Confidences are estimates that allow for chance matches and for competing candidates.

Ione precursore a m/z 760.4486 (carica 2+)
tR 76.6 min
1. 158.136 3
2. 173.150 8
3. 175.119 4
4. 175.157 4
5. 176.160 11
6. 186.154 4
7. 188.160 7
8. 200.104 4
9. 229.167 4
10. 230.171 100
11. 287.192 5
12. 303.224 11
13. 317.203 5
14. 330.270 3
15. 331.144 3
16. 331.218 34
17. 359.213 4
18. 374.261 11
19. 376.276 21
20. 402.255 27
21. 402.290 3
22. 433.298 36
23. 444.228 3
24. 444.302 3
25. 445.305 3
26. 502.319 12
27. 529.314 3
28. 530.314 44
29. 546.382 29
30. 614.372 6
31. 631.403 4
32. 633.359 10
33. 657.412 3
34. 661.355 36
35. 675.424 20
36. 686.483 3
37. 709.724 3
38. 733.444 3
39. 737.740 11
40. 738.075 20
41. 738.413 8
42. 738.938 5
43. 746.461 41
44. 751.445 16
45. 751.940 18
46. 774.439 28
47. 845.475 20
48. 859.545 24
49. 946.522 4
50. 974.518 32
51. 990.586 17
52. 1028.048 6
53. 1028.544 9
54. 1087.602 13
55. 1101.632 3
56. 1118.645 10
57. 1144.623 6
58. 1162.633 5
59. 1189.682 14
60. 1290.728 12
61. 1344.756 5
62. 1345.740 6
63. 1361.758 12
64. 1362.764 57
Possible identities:
1. (tmt)-TAQMLAELGK(tmt), secure
Monoisotopic mass: 1518.8845 Da
Mass error: -1.2 ppm
Intensity explained: 72%
Bonds covered: 9 of 9
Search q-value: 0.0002
Measured neutral mass: 1518.883 Da
Matched peaks: 230.171 tag ion, 530.314 b3, 746.461 y5, 661.355 b4, 433.298 y2, 331.218 b1, 974.518 b7, 546.382 y3, 774.439 b5, 402.255 b2, 859.545 y6, 376.276 y1, 675.424 y4, 845.475 b6, 751.940 precursor-NH3 2+, 990.586 y7, 751.445 precursor-H2O 2+, 1189.682 y9, 1087.602 b8, 502.319 a3, 303.224 a1, 374.261 a2, 633.359 a4, 1118.645 y8, 1144.623 b9, 946.522 a7, 200.104 int AQ, 657.412 y4-H2O, 331.144 int AQM, 444.228 int AQML

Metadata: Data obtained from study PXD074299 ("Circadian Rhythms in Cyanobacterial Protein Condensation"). Organism of origin: Synechococcus elongatus PCC 7942 = FACHB-805. The sample: strain: PCC 7942; time: dusk; extract: insoluble pellet fraction. Protein digestion was performed with trypsin. Instrument: Orbitrap Fusion Lumos (fragmentation by HCD).